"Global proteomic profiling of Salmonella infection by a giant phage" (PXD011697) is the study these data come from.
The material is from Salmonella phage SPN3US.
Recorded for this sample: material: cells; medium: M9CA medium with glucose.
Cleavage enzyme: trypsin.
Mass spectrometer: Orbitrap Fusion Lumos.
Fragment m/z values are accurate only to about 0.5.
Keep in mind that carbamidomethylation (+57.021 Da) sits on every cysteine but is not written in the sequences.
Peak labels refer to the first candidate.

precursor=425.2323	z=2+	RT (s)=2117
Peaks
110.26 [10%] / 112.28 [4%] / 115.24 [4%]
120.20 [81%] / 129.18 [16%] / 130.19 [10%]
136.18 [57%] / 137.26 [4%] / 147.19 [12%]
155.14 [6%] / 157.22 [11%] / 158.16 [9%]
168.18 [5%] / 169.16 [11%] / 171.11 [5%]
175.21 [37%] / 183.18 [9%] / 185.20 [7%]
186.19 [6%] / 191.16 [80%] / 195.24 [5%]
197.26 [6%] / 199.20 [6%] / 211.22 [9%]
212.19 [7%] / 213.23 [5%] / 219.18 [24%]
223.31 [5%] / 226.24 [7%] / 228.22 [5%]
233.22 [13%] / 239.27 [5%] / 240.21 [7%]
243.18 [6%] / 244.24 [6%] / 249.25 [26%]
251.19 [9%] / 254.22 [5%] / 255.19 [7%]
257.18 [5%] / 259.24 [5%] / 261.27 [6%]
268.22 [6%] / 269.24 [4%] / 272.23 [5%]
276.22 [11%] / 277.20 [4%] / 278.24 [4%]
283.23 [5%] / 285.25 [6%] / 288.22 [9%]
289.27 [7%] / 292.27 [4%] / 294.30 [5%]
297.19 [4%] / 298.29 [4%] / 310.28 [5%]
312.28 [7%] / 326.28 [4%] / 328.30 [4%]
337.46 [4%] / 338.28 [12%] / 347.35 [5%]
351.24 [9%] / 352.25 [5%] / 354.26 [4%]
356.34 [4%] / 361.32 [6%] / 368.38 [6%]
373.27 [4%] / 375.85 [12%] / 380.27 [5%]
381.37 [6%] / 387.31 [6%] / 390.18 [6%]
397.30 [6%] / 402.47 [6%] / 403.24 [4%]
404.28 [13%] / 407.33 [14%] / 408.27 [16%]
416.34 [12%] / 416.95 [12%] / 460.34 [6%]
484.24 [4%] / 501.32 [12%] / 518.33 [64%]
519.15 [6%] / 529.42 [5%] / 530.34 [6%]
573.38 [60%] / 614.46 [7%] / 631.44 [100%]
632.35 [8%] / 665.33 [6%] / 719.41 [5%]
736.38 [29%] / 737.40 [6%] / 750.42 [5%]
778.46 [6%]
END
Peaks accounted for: y1 = 175.21 | y2 = 276.22 | y3 = 404.28 | y4 = 518.33 | y5 = 631.44 | y6 = 778.46 | b2 = 219.18 | y1-H2O = 157.22 | y2-NH3 = 259.24 | y4-NH3 = 501.32 | a2 = 191.16 | precursor-H2O++ = 416.34 | Imm-F = 120.20 | y4 iso1 = 519.15 | y5 iso1 = 632.35
Proposed peptide: AFLNQTR, probability 0.99
Mods: none; Elemental formula: C37H60N12O11; Measured neutral mass: 848.450 Da; Order taken from the database: none